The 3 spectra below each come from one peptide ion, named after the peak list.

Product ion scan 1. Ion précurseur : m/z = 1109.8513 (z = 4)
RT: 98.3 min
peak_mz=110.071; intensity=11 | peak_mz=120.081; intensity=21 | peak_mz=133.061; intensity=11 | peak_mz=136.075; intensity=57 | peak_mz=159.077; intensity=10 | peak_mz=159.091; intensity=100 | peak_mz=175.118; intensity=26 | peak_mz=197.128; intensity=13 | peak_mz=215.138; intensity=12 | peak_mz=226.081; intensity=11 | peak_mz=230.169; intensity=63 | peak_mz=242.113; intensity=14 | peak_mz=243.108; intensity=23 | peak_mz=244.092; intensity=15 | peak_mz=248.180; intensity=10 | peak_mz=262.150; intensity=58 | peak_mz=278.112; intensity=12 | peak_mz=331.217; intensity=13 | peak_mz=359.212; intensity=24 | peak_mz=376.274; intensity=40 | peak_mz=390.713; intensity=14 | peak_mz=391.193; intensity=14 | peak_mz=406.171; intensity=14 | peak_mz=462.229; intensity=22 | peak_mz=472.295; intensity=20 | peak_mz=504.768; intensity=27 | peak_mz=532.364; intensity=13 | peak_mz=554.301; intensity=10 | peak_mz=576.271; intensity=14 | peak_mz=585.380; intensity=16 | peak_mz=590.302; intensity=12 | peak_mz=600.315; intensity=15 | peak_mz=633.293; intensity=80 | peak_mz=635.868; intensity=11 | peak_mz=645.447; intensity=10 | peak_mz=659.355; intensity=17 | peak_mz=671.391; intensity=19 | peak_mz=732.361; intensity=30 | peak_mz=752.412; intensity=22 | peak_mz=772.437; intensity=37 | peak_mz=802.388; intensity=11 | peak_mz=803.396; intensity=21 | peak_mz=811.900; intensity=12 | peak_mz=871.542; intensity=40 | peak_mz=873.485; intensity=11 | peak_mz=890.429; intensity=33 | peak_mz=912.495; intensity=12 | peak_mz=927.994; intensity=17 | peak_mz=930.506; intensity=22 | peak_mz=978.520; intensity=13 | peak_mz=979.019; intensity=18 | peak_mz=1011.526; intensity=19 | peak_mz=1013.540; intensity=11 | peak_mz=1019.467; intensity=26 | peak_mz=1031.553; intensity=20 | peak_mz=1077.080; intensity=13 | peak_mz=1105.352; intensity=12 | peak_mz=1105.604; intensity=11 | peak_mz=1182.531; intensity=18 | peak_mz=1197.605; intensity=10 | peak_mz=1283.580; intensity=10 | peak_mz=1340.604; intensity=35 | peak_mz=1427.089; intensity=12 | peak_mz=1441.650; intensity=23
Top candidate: [+229.1629]-ELLTEFGYK[+229.1629]GEETPVIVGSALC[+57.0215]ALEQRDPELGVK[+229.1629] selected as M+1 (confidence 90%)
Intensity explained: 29%
Bond coverage: 10 of 33
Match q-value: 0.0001
Interpreted peaks:
peak_mz=110.071; intensity=11; id=? | peak_mz=120.081; intensity=21; id=imm. F | peak_mz=133.061; intensity=11; id=? | peak_mz=136.075; intensity=57; id=imm. Y | peak_mz=159.077; intensity=10; id=? | peak_mz=159.091; intensity=100; id=? | peak_mz=175.118; intensity=26; id=? | peak_mz=197.128; intensity=13; id=? | peak_mz=215.138; intensity=12; id=? | peak_mz=226.081; intensity=11; id=? | peak_mz=230.169; intensity=63; id=intact tag | peak_mz=242.113; intensity=14; id=? | peak_mz=243.108; intensity=23; id=? | peak_mz=244.092; intensity=15; id=? | peak_mz=248.180; intensity=10; id=? | peak_mz=262.150; intensity=58; id=? | peak_mz=278.112; intensity=12; id=? | peak_mz=331.217; intensity=13; id=a1 | peak_mz=359.212; intensity=24; id=b1 | peak_mz=376.274; intensity=40; id=y1 | peak_mz=390.713; intensity=14; id=? | peak_mz=391.193; intensity=14; id=? | peak_mz=406.171; intensity=14; id=? | peak_mz=462.229; intensity=22; id=? | peak_mz=472.295; intensity=20; id=b2 | peak_mz=504.768; intensity=27; id=? | peak_mz=532.364; intensity=13; id=y3 | peak_mz=554.301; intensity=10; id=? | peak_mz=576.271; intensity=14; id=? | peak_mz=585.380; intensity=16; id=b3 | peak_mz=590.302; intensity=12; id=? | peak_mz=600.315; intensity=15; id=? | peak_mz=633.293; intensity=80; id=? | peak_mz=635.868; intensity=11; id=y9++ | peak_mz=645.447; intensity=10; id=y4 | peak_mz=659.355; intensity=17; id=? | peak_mz=671.391; intensity=19; id=? | peak_mz=732.361; intensity=30; id=? | peak_mz=752.412; intensity=22; id=? | peak_mz=772.437; intensity=37; id=? | peak_mz=802.388; intensity=11; id=? | peak_mz=803.396; intensity=21; id=? | peak_mz=811.900; intensity=12; id=? | peak_mz=871.542; intensity=40; id=y6 | peak_mz=873.485; intensity=11; id=? | peak_mz=890.429; intensity=33; id=? | peak_mz=912.495; intensity=12; id=? | peak_mz=927.994; intensity=17; id=b12++ | peak_mz=930.506; intensity=22; id=? | peak_mz=978.520; intensity=13; id=b13++ | peak_mz=979.019; intensity=18; id=b13++ isotope | peak_mz=1011.526; intensity=19; id=? | peak_mz=1013.540; intensity=11; id=? | peak_mz=1019.467; intensity=26; id=? | peak_mz=1031.553; intensity=20; id=? | peak_mz=1077.080; intensity=13; id=y18-H2O++ | peak_mz=1105.352; intensity=12; id=p-NH3++++ | peak_mz=1105.604; intensity=11; id=p-NH3++++ isotope | peak_mz=1182.531; intensity=18; id=? | peak_mz=1197.605; intensity=10; id=? | peak_mz=1283.580; intensity=10; id=? | peak_mz=1340.604; intensity=35; id=? | peak_mz=1427.089; intensity=12; id=? | peak_mz=1441.650; intensity=23; id=?

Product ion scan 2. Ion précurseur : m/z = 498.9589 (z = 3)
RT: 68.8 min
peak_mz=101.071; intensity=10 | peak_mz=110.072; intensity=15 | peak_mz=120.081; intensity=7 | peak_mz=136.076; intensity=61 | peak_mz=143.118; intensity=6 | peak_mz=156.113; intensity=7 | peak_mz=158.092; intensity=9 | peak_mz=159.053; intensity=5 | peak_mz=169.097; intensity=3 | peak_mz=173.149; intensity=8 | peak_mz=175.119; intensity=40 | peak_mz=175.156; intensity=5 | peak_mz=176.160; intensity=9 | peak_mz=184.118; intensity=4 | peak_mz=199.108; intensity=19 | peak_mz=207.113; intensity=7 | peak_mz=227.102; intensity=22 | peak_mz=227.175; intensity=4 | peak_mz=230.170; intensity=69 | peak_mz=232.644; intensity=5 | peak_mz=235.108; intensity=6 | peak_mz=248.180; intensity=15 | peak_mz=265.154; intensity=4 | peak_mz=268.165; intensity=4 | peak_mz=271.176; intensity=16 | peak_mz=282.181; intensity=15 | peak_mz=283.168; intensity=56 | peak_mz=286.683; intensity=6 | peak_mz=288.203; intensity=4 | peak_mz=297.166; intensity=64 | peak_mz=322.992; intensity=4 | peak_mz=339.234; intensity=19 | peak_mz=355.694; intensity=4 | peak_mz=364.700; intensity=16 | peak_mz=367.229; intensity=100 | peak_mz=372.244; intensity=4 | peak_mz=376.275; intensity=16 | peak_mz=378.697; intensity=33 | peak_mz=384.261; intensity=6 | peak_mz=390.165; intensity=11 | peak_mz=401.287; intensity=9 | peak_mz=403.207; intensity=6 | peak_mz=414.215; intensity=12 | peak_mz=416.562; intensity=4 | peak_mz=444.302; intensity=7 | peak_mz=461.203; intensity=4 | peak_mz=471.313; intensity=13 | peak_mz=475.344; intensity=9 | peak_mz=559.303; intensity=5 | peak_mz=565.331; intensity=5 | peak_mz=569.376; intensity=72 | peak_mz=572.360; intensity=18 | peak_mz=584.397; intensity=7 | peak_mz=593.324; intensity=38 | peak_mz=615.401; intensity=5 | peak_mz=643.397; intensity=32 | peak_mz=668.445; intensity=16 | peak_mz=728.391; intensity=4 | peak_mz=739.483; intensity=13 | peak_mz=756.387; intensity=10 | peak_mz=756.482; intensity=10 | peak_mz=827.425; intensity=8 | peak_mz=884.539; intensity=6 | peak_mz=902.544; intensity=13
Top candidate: [+229.1629]-HPEYAVS[-18.0106]VLLR (confidence 90%)
Intensity explained: 72%
Bond coverage: 9 of 10
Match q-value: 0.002
Interpreted peaks:
peak_mz=101.071; intensity=10; id=? | peak_mz=110.072; intensity=15; id=imm. H | peak_mz=120.081; intensity=7; id=? | peak_mz=136.076; intensity=61; id=imm. Y | peak_mz=143.118; intensity=6; id=? | peak_mz=156.113; intensity=7; id=? | peak_mz=158.092; intensity=9; id=y1-NH3 | peak_mz=159.053; intensity=5; id=? | peak_mz=169.097; intensity=3; id=internal VS[-18.0106] | peak_mz=173.149; intensity=8; id=? | peak_mz=175.119; intensity=40; id=y1 | peak_mz=175.156; intensity=5; id=? | peak_mz=176.160; intensity=9; id=? | peak_mz=184.118; intensity=4; id=b1++ | peak_mz=199.108; intensity=19; id=internal PE-CO | peak_mz=207.113; intensity=7; id=internal YA-CO | peak_mz=227.102; intensity=22; id=internal PE | peak_mz=227.175; intensity=4; id=internal LL | peak_mz=230.170; intensity=69; id=intact tag | peak_mz=232.644; intensity=5; id=b2++ | peak_mz=235.108; intensity=6; id=internal YA | peak_mz=248.180; intensity=15; id=? | peak_mz=265.154; intensity=4; id=? | peak_mz=268.165; intensity=4; id=internal VS[-18.0106]V | peak_mz=271.176; intensity=16; id=y2-NH3 | peak_mz=282.181; intensity=15; id=internal S[-18.0106]VL | peak_mz=283.168; intensity=56; id=? | peak_mz=286.683; intensity=6; id=? | peak_mz=288.203; intensity=4; id=y2 | peak_mz=297.166; intensity=64; id=b3++ | peak_mz=322.992; intensity=4; id=? | peak_mz=339.234; intensity=19; id=a1 | peak_mz=355.694; intensity=4; id=? | peak_mz=364.700; intensity=16; id=? | peak_mz=367.229; intensity=100; id=b1 | peak_mz=372.244; intensity=4; id=? | peak_mz=376.275; intensity=16; id=? | peak_mz=378.697; intensity=33; id=b4++ | peak_mz=384.261; intensity=6; id=y3-NH3 | peak_mz=390.165; intensity=11; id=internal PEY | peak_mz=401.287; intensity=9; id=y3 | peak_mz=403.207; intensity=6; id=? | peak_mz=414.215; intensity=12; id=b5++ | peak_mz=416.562; intensity=4; id=? | peak_mz=444.302; intensity=7; id=? | peak_mz=461.203; intensity=4; id=internal PEYA | peak_mz=471.313; intensity=13; id=? | peak_mz=475.344; intensity=9; id=? | peak_mz=559.303; intensity=5; id=? | peak_mz=565.331; intensity=5; id=a3 | peak_mz=569.376; intensity=72; id=y5 | peak_mz=572.360; intensity=18; id=? | peak_mz=584.397; intensity=7; id=? | peak_mz=593.324; intensity=38; id=b3 | peak_mz=615.401; intensity=5; id=? | peak_mz=643.397; intensity=32; id=? | peak_mz=668.445; intensity=16; id=y6 | peak_mz=728.391; intensity=4; id=a4 | peak_mz=739.483; intensity=13; id=y7 | peak_mz=756.387; intensity=10; id=b4 | peak_mz=756.482; intensity=10; id=? | peak_mz=827.425; intensity=8; id=b5 | peak_mz=884.539; intensity=6; id=y8-H2O | peak_mz=902.544; intensity=13; id=y8

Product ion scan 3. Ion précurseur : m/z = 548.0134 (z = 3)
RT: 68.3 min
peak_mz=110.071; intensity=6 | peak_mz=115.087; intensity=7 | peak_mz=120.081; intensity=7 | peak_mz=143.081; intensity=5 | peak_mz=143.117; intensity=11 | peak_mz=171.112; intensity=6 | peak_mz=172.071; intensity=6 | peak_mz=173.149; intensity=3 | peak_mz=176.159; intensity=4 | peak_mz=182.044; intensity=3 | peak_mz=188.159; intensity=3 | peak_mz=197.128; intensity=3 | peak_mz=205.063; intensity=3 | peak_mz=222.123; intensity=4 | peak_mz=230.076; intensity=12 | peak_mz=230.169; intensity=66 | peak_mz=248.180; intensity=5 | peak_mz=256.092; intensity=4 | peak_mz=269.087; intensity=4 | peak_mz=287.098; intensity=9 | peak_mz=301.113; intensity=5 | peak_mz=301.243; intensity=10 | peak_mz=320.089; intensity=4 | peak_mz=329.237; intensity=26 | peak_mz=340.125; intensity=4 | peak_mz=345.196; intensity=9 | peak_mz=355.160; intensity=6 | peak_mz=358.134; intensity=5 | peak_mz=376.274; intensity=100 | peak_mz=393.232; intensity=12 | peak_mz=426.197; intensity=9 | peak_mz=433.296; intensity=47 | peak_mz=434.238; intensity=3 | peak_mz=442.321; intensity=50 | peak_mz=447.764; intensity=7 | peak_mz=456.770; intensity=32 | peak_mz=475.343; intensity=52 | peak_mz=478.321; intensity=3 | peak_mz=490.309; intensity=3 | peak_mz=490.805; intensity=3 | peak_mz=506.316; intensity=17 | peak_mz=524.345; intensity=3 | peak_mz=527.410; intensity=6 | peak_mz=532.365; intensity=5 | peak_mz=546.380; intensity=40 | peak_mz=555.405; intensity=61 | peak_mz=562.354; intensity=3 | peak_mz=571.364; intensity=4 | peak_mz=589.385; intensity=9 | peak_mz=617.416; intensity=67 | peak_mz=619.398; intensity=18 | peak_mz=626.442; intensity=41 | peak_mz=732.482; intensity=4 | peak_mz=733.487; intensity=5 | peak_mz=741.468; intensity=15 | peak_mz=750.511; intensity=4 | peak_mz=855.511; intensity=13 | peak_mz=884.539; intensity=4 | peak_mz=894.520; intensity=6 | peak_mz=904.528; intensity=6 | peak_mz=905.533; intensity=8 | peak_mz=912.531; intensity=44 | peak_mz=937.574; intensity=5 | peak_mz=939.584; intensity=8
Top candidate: [+229.1629]-VLIAN[+0.9840]NGIAAVK[+229.1629] (confidence 90%) / [+229.1629]-VLIANN[+0.9840]GIAAVK[+229.1629] (confidence 5%)
The fragments leave the site open.
Intensity explained: 70%
Bond coverage: 11 of 11
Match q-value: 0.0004
Interpreted peaks (top candidate):
peak_mz=110.071; intensity=6; id=? | peak_mz=115.087; intensity=7; id=internal AA-CO | peak_mz=120.081; intensity=7; id=? | peak_mz=143.081; intensity=5; id=internal AA | peak_mz=143.117; intensity=11; id=internal GI-CO | peak_mz=171.112; intensity=6; id=internal GI | peak_mz=172.071; intensity=6; id=internal NG | peak_mz=173.149; intensity=3; id=? | peak_mz=176.159; intensity=4; id=? | peak_mz=182.044; intensity=3; id=? | peak_mz=188.159; intensity=3; id=? | peak_mz=197.128; intensity=3; id=? | peak_mz=205.063; intensity=3; id=? | peak_mz=222.123; intensity=4; id=? | peak_mz=230.076; intensity=12; id=internal N[+0.9840]N | peak_mz=230.169; intensity=66; id=intact tag | peak_mz=248.180; intensity=5; id=? | peak_mz=256.092; intensity=4; id=? | peak_mz=269.087; intensity=4; id=? | peak_mz=287.098; intensity=9; id=internal N[+0.9840]NG | peak_mz=301.113; intensity=5; id=internal AN[+0.9840]N | peak_mz=301.243; intensity=10; id=a1 | peak_mz=320.089; intensity=4; id=? | peak_mz=329.237; intensity=26; id=b1 | peak_mz=340.125; intensity=4; id=? | peak_mz=345.196; intensity=9; id=? | peak_mz=355.160; intensity=6; id=? | peak_mz=358.134; intensity=5; id=internal AN[+0.9840]NG | peak_mz=376.274; intensity=100; id=y1 | peak_mz=393.232; intensity=12; id=? | peak_mz=426.197; intensity=9; id=? | peak_mz=433.296; intensity=47; id=? | peak_mz=434.238; intensity=3; id=? | peak_mz=442.321; intensity=50; id=b2 | peak_mz=447.764; intensity=7; id=? | peak_mz=456.770; intensity=32; id=? | peak_mz=475.343; intensity=52; id=y2 | peak_mz=478.321; intensity=3; id=? | peak_mz=490.309; intensity=3; id=? | peak_mz=490.805; intensity=3; id=? | peak_mz=506.316; intensity=17; id=? | peak_mz=524.345; intensity=3; id=? | peak_mz=527.410; intensity=6; id=a3 | peak_mz=532.365; intensity=5; id=? | peak_mz=546.380; intensity=40; id=y3 | peak_mz=555.405; intensity=61; id=b3 | peak_mz=562.354; intensity=3; id=? | peak_mz=571.364; intensity=4; id=? | peak_mz=589.385; intensity=9; id=? | peak_mz=617.416; intensity=67; id=y4 | peak_mz=619.398; intensity=18; id=? | peak_mz=626.442; intensity=41; id=b4 | peak_mz=732.482; intensity=4; id=? | peak_mz=733.487; intensity=5; id=? | peak_mz=741.468; intensity=15; id=b5 | peak_mz=750.511; intensity=4; id=? | peak_mz=855.511; intensity=13; id=b6 | peak_mz=884.539; intensity=4; id=y7-NH3 | peak_mz=894.520; intensity=6; id=b7-H2O | peak_mz=904.528; intensity=6; id=? | peak_mz=905.533; intensity=8; id=? | peak_mz=912.531; intensity=44; id=b7 | peak_mz=937.574; intensity=5; id=? | peak_mz=939.584; intensity=8; id=?

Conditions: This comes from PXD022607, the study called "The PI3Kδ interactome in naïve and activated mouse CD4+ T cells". Species of origin: Mus musculus. Recorded for this sample: material: CD4+ T cell blasts; extract: streptavidin affinity purification; mixed: p110δ-AviTag vs control pull-down, unstimulated vs TCR-stimulated. The peptides result from digestion with trypsin. The fragmentation method was HCD, and the measurements were made on Q Exactive Plus.